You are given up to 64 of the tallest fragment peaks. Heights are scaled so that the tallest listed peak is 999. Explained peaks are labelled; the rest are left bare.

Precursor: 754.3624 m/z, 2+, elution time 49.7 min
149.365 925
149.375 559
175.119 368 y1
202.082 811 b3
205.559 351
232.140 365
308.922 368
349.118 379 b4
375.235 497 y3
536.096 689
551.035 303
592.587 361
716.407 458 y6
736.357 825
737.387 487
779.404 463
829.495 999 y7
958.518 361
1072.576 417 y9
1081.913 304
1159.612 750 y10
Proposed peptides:
- SGGM(ox)SNELNNIISR 99%
Molecular formula: C59H102N20O24S
Share of listed intensity explained: 42%
Protein: ATP-citrate synthase (ACLY, P53396)
Organism: Homo sapiens
Neutral mass: 1506.710 Da

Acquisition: Species: Homo sapiens. Conditions of this sample: strain: OSU-CLL; material: cells; treatment: alkyne-tagged analog 19; time: 2 h; extract: click-chemistry biotin azide streptavidin pull-down, tryptic digest. Digestion protease: trypsin. Data were collected with HCD fragmentation on Orbitrap Fusion Lumos.